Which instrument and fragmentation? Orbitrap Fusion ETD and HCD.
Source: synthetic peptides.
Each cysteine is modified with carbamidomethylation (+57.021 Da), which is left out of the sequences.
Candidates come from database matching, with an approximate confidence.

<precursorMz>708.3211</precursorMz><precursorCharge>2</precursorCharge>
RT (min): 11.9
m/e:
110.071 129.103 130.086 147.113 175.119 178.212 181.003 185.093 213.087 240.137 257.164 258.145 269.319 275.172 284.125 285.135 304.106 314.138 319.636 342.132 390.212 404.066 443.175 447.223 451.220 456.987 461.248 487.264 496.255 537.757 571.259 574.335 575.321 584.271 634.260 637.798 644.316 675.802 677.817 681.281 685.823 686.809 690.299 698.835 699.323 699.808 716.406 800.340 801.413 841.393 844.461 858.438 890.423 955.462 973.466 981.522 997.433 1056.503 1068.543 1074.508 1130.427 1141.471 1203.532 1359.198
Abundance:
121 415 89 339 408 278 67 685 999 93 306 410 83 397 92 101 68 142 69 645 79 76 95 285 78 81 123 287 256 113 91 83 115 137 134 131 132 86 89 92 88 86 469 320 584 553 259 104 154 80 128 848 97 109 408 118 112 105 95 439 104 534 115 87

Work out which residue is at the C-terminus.
That is lysine (K).

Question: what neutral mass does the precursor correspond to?
The value is 1414.628 Da, the product of (m/z − 1.00728) and 2.

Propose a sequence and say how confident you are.
(+26.02)-DAETDGPEKGDQK [90%]

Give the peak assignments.
y1-H2O at 129.103; y1-NH3 at 130.086; y1 at 147.113; a2 at 185.093; b2 at 213.087; y2-H2O at 257.164; y2-NH3 at 258.145; y2 at 275.172; internal-GPE at 284.125; a3 at 314.138; b3 at 342.132; b4 at 443.175; y4 at 447.223; y10++ at 537.757; y5 at 575.321; y12++ at 637.798; precursor-H2O++ at 699.323; precursor-NH3++ at 699.808; y7 at 801.413; y8-NH3 at 841.393; y8 at 858.438; y9-H2O at 955.462; y9 at 973.466; y10-H2O at 1056.503; y10 at 1074.508; b11 at 1141.471; y11 at 1203.532